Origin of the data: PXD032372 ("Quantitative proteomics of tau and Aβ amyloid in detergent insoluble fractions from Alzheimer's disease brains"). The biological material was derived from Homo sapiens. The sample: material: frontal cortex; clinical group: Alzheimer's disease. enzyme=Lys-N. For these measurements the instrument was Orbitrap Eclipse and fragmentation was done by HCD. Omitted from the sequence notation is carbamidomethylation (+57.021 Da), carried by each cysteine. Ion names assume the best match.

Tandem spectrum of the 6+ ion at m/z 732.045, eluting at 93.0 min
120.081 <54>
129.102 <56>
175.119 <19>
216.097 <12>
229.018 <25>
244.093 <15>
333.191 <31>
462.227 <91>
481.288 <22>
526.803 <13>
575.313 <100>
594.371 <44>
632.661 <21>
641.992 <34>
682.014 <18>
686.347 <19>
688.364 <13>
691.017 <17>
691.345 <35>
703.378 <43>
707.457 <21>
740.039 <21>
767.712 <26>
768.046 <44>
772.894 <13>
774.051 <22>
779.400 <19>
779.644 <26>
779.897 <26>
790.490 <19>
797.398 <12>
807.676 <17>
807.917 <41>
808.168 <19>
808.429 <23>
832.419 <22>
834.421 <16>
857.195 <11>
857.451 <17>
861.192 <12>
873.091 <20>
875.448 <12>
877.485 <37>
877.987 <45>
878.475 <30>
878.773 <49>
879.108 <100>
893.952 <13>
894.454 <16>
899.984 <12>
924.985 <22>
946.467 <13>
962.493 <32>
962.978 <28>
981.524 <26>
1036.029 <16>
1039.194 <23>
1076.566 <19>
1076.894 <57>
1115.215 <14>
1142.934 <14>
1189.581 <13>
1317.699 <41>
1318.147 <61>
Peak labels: 575.313 (y5); 879.108 (b22+++ iso1); 462.227 (y4); 1076.894 (b27+++ iso1); 120.081 (imm F); 878.773 (b22+++); 877.987 (y15++ iso1); 703.378 (y6); 877.485 (y15++); 641.992 (b16+++); 962.493 (b16++); 333.191 (y3); 981.524 (y25+++); 481.288 (int(PRNI)); 832.419 (y7); 707.457 (int(PRNILL)); 740.039 (b18+++); 1076.566 (b27+++); 686.347 (y6-NH3); 175.119 (y1); 691.017 (b17+++); 1036.029 (b17++); 894.454 (b15++ iso1); 893.952 (b15++); 946.467 (y8)
Interpretation: KEPRWDQSTFIGRANHFFTVTDPRNILLTNEQLESAR
P(correct): 0.90
Modified residues: none; Molecular formula: C194H300N58O59; Share of listed intensity explained: 50%; Bond coverage: 14 of 36; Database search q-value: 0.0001; Protein's organism: Homo sapiens; Neutral mass: 4386.226 Da; Order not shown by the fragments: K1-G12, R13-N15, T19-D22, P23-L27, L28-T29, S35-A36